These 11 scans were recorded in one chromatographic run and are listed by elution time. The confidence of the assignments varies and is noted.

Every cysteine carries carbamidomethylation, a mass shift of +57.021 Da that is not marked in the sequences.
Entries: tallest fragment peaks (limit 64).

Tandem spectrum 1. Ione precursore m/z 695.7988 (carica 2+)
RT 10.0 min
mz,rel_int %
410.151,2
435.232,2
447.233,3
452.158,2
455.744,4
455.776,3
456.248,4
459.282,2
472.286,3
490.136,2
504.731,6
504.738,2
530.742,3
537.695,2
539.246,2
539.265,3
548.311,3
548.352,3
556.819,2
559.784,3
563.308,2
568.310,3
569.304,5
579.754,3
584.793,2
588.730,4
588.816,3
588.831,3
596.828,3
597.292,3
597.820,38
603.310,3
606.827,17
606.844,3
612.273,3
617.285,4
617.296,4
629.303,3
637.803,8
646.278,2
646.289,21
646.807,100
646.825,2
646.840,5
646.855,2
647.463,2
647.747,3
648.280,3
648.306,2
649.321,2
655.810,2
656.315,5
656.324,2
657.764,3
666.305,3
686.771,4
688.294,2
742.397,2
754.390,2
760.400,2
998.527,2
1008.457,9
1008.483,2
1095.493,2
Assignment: S[Phospho]KSPAS[Phospho]VDRQR [likely] or SKS[Phospho]PAS[Phospho]VDRQR [long shot]
Positional isomers that this scan does not fully resolve.
Observed mass: 1389.583 Da
Peak annotations for the first candidate: y3+ 459.282, y8+ 1008.457, y8++ 504.738, y9+ 1095.493, y6-H3PO4+ 742.397, y8-H3PO4++ 455.744, y9-H2O++ 539.246, y10-H3PO4++ 563.308, precursor-H3PO4++ 646.807, y8-H3PO4++ 13C 456.248

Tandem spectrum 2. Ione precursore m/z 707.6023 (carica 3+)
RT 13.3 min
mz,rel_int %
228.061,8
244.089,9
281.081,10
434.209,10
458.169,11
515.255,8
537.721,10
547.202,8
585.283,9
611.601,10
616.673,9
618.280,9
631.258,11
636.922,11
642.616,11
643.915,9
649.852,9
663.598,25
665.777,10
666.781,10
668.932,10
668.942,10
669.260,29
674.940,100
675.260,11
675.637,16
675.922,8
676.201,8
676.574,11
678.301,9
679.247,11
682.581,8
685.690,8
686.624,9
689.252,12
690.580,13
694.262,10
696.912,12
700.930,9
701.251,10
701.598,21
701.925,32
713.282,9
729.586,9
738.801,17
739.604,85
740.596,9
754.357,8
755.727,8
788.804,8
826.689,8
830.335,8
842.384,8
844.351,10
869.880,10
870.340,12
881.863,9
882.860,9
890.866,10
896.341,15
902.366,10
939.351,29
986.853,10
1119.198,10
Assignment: NESDTFS[Phospho]DSRSS[Phospho]DRETK [long shot] or NESDTFS[Phospho]DSRS[Phospho]SDRETK [long shot] or NESDTFS[Phospho]DSRSSDRET[Phospho]K [long shot] or NESDTFSDS[Phospho]RSS[Phospho]DRETK [long shot]
Positional isomers that this scan does not fully resolve.
Observed mass: 2119.785 Da
Peak annotations for the first candidate: y7+ 902.366, y15++ 939.351, b2+ 244.089, b5+ 547.202, b6+ 694.262, y12-H3PO4++ 738.801, precursor-H3PO4+++ 674.940, precursor-H2O+++ 701.598, precursor-NH3+++ 701.925

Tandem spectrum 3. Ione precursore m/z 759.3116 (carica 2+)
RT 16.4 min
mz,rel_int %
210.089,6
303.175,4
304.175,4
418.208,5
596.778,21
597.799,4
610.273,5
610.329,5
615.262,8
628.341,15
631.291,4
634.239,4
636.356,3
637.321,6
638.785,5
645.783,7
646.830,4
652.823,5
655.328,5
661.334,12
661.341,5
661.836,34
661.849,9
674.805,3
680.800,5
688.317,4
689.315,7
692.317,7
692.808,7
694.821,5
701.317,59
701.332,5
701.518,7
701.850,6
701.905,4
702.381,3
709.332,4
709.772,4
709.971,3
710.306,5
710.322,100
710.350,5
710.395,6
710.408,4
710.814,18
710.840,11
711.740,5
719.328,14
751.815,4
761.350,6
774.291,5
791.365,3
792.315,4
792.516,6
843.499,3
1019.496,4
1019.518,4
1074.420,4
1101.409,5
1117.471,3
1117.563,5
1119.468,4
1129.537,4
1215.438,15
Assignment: ASS[Phospho]SGPRS[Phospho]PLDQR [very likely]
Modified residues: phosphorylation on S3 and phosphorylation on S8
Observed mass: 1516.609 Da
Peak annotations: y2+ 303.175, y3+ 418.208, y5+ 628.341, y10++ 596.778, b11+ 1215.438, y5-H2O+ 610.329, y11-H3PO4++ 631.291, y12-H3PO4++ 674.805, b8-H3PO4+ 792.315, b11-H3PO4+ 1117.471, precursor-H3PO4++ 710.322

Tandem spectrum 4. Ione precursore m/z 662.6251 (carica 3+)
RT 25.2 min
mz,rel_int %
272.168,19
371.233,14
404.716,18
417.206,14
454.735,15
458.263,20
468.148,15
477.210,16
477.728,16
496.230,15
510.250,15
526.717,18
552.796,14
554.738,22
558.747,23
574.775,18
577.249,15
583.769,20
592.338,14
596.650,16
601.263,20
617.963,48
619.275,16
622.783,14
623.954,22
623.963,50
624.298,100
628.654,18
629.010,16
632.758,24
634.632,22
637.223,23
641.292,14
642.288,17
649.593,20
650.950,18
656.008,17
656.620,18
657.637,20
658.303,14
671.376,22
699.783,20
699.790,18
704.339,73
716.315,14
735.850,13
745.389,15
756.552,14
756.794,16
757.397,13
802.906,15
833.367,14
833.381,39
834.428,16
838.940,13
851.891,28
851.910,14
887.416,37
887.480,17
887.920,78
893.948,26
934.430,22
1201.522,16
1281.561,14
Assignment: RLAAQES[Phospho]SETEDMSVPR [toss-up] or RLAAQESS[Phospho]ETEDMSVPR [toss-up]
Positional isomers that this scan does not fully resolve.
Observed mass: 1984.853 Da
Peak annotations for the first candidate: y2+ 272.168, y3+ 371.233, y4+ 458.263, y6+ 704.339, y7+ 833.381, y8+ 934.430, b9++ 526.717, b10++ 577.249, b9-H3PO4++ 477.728, b11-H2O++ 632.758, precursor-H2O+++ 656.620

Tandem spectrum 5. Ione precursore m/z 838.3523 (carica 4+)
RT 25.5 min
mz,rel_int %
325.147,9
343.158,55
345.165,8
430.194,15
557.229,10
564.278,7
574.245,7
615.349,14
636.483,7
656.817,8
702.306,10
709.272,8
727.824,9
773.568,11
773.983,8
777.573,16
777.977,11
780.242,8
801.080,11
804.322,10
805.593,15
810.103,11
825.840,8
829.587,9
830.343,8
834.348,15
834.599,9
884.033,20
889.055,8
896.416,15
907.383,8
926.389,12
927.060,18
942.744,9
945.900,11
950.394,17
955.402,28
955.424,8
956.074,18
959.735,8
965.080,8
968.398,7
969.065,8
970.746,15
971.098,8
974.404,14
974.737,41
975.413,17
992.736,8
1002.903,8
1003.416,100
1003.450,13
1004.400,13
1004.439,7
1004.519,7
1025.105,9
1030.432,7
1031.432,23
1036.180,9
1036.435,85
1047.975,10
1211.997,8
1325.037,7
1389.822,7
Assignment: DQVSGSGANNTEWDTGYDS[Phospho]DERRDAPSVNK [toss-up] or DQVSGSGANNTEWDT[Phospho]GYDSDERRDAPSVNK [long shot] or DQVSGSGANNTEWDTGYDSDERRDAPS[Phospho]VNK [long shot]
Positional isomers that this scan does not fully resolve.
Observed mass: 3349.380 Da
Peak annotations for the first candidate: y6+ 615.349, y17++ 1002.903, y19+++ 773.983, y22++ 1325.037, y23+++ 907.383, y24+++ 926.389, y25+++ 955.402, y26+++ 974.404, y27+++ 1003.416, y28+++ 1036.435, b3+ 343.158, b4+ 430.194, b6+ 574.245, b8+ 702.306, b11+ 1031.432, y16-H3PO4++ 896.416, b3-H2O+ 325.147, b6-NH3+ 557.229, a11+ 1003.450, y26+++ 13C 974.737

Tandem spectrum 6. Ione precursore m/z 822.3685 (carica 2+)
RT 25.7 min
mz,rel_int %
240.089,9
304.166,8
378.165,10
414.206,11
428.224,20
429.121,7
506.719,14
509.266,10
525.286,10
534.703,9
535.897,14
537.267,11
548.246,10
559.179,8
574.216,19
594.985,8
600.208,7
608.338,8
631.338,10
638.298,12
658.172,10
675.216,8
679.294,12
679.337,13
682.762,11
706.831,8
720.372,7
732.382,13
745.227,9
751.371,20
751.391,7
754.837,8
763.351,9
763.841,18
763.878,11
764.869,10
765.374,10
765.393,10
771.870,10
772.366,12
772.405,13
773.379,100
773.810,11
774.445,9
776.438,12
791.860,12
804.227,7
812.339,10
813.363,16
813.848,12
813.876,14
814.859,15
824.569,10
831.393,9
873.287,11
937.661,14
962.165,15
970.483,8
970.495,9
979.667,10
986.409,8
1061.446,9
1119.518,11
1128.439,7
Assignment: RTTS[Phospho]PSSDTDLLDR [toss-up] or RTTSPSS[Phospho]DTDLLDR [long shot] or RTT[Phospho]SPSSDTDLLDR [long shot] or RTTSPS[Phospho]SDTDLLDR [long shot]
Positional isomers that this scan does not fully resolve.
Observed mass: 1642.722 Da
Peak annotations for the first candidate: y5+ 631.338, y6+ 732.382, b10+ 1128.439, b4-H3PO4+ 428.224, b5-H3PO4+ 525.286, precursor-H3PO4++ 773.379, precursor-H2O++ 813.363, precursor-NH3++ 813.848

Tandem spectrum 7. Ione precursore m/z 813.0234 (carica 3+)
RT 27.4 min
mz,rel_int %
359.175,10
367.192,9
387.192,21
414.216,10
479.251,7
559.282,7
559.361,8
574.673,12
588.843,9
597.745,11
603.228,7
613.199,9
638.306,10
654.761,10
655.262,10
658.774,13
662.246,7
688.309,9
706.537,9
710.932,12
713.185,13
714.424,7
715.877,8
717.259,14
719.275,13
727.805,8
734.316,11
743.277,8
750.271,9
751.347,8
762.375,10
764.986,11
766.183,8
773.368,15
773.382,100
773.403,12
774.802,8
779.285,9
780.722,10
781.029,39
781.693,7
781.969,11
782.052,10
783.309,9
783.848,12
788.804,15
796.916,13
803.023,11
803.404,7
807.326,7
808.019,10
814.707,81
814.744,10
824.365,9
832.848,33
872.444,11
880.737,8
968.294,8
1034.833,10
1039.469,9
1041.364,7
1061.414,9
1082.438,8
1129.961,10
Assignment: S[Phospho]GERPVTAGEEDEQVPDSIDAR [toss-up] or SGERPVT[Phospho]AGEEDEQVPDSIDAR [long shot]
Positional isomers that this scan does not fully resolve.
Observed mass: 2436.048 Da
Peak annotations for the first candidate: y7+ 773.382, y7++ 387.192, y8+ 872.444, b7+ 807.326, b12++ 654.761, b13++ 719.275, b14++ 783.309, b15++ 832.848, b14-H3PO4++ 734.316, b14-NH3++ 774.802, b15-H3PO4++ 783.848, b12++ 13C 655.262

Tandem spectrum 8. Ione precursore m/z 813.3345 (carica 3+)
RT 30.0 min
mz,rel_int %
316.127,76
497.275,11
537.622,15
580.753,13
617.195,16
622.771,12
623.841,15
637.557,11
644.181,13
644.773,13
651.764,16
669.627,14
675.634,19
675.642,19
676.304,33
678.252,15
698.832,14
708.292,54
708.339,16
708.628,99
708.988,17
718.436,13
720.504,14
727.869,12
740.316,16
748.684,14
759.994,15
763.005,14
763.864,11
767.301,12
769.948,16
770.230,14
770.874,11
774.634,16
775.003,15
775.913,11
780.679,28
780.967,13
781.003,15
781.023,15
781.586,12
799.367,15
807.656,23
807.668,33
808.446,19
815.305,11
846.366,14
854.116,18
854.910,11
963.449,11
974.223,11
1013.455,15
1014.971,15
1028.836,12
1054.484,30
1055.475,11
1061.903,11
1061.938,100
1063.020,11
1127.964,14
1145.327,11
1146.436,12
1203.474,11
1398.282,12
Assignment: WEPGSVRHST[Phospho]S[Phospho]PASSEYSWK [long shot] or WEPGSVRHS[Phospho]TS[Phospho]PASSEYSWK [long shot] or WEPGS[Phospho]VRHSTS[Phospho]PASSEYSWK [long shot]
Positional isomers that this scan does not fully resolve.
Observed mass: 2436.982 Da
Peak annotations for the first candidate: y6+ 799.367, y9+ 1054.484, y18++ 1061.938, y18+++ 708.292, b2+ 316.127, b19++ 1146.436, y10-H2O+ 1203.474, precursor-H3PO4+++ 780.679, precursor-NH3+++ 807.656, y18+++ 13C 708.628

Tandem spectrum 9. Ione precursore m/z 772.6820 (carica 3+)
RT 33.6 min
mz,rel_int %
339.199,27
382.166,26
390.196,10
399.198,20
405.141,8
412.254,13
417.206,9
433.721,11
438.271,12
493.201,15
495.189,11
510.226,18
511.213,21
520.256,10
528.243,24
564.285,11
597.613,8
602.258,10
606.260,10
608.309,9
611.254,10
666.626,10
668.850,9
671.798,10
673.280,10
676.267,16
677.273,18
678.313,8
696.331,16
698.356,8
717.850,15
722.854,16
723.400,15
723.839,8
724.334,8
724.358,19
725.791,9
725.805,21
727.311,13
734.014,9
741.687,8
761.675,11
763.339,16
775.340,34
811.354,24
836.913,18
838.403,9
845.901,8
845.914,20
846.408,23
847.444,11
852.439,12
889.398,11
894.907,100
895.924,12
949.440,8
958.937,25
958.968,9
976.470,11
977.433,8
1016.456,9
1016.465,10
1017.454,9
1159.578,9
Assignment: EGVNQPAAVVMEDSS[Phospho]PHEALR [very likely]
Modified residues: phosphorylation on S15
Observed mass: 2315.024 Da
Peak annotations: y7+ 889.398, y11++ 676.267, y12++ 725.805, y13++ 775.340, y16++ 894.907, y17++ 958.937, b5+ 528.243, b7+ 696.331, y5-NH3+ 608.309, y16-H3PO4++ 845.914, b4-H2O+ 382.166, b5-H2O+ 510.226, b5-NH3+ 511.213, b7-H2O+ 678.313, GVNQ internal 399.198, PAAVV internal 438.271

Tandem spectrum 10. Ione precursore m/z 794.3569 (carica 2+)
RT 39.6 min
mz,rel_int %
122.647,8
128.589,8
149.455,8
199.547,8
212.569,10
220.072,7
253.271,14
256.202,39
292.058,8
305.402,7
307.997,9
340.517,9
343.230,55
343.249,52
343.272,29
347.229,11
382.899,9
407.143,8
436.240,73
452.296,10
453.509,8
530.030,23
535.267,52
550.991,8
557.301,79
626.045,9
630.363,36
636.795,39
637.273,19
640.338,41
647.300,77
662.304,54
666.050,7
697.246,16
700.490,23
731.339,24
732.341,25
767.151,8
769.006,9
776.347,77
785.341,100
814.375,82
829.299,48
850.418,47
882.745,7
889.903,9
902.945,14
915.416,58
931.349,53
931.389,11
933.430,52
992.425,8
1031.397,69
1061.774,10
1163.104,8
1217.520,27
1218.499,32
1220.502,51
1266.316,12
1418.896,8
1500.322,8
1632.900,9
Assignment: SLGLWTTS[Phospho]PESSSR [toss-up]
Observed mass: 1586.699 Da
Peak annotations: y6+ 662.304, y7+ 829.299, y9+ 1031.397, b5+ 557.301, y7-H3PO4+ 731.339, y9-H3PO4+ 933.430, b6-H2O+ 640.338, precursor-H2O++ 785.341

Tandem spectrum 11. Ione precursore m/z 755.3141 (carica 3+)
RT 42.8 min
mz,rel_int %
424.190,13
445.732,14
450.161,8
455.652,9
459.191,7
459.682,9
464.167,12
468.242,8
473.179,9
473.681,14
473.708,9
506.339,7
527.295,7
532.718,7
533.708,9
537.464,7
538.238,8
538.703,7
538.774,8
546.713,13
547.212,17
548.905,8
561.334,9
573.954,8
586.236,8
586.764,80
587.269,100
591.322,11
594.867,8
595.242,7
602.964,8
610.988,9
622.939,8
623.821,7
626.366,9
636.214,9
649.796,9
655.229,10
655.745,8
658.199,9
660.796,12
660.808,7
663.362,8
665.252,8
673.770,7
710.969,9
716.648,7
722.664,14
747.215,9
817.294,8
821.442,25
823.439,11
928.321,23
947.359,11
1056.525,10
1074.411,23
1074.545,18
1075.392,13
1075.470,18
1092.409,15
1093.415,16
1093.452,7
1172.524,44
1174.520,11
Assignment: QRS[Phospho]SDYQFPSS[Phospho]PFTDTLK [long shot] or QRSS[Phospho]DYQFPSS[Phospho]PFTDTLK [long shot] or QRSSDY[Phospho]QFPSS[Phospho]PFTDTLK [long shot]
Positional isomers that this scan does not fully resolve.
Observed mass: 2262.920 Da
Peak annotations for the first candidate: y7+ 821.442, y9+ 1075.470, y9++ 538.238, y10+ 1172.524, y10++ 586.764, b6+ 817.294, b7++ 473.179, b8+ 1092.409, b8++ 546.713, b9++ 595.242, y8-H3PO4++ 445.732, y10-H3PO4+ 1074.545, b5-H2O+ 636.214, b7-NH3+ 928.321, b7-H3PO4++ 424.190, b7-H2O++ 464.167, b8-H2O+ 1074.411, b8-NH3+ 1075.392, b9-H2O++ 586.236, precursor-H3PO4+++ 722.664, b8++ 13C 547.212, y10++ 13C 587.269, b8+ 13C 1093.415

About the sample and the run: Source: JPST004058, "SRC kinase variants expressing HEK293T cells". The analysed material came from Homo sapiens. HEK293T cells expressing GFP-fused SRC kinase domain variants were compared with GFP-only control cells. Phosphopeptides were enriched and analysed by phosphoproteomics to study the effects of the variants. Recorded for this sample: strain: HEK293T; material: cell lysate; extract: TiO2 phosphopeptide enrichment; genotype: GFP only (control). Protein cleavage by trypsin.